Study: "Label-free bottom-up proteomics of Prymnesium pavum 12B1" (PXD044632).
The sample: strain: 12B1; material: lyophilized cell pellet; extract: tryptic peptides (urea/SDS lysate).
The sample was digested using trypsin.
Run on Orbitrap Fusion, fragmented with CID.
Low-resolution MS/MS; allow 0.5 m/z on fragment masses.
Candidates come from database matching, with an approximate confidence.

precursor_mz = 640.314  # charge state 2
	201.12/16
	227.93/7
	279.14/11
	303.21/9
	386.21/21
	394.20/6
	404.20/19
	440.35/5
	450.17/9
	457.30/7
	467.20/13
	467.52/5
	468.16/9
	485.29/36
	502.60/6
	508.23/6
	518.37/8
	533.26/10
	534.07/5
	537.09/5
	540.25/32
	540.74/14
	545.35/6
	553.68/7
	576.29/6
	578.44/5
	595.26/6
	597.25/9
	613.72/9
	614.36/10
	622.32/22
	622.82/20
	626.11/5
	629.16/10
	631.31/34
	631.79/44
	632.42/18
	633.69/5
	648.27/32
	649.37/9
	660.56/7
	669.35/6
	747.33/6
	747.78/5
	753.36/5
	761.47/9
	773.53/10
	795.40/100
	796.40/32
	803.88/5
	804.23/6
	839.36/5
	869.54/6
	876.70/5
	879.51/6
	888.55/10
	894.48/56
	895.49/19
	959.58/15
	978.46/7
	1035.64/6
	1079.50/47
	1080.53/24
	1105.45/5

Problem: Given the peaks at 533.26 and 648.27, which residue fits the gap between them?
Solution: A residue mass of 115.03, that of aspartate (D), matches the observed gap of 115.01.

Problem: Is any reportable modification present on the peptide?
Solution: No reportable modification.

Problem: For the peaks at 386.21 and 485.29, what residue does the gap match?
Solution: Peak-to-peak difference 99.08; matches valine (V), residue mass 99.07.

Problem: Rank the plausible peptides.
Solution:
#1 SIGQVFDETGAR | 99%

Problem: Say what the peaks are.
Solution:
b(2) 201.12
y(3) 303.21
b(4) 386.21
y(4) 404.20
a(5) 457.30
b(5)-H2O 467.20
b(5) 485.29
y(5) 533.26
y(10)^2 540.25
b(6)-H2O 614.36
precursor-H2O^2 631.79
y(6) 648.27
y(6) M+1 649.37
b(7) 747.33
y(7) 795.40
y(7) M+1 796.40
y(8) 894.48
y(8) M+1 895.49
y(10) 1079.50
y(10) M+1 1080.53
b(11) 1105.45

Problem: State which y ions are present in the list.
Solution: y3, y4, y5, y6, y7, y8 and y10.

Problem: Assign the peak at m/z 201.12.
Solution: m/z 201.12: b(2), the first 2 residues (SI), charge 1+.

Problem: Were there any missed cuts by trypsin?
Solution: Zero.

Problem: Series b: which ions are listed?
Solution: b2, b4, b5, b7 and b11.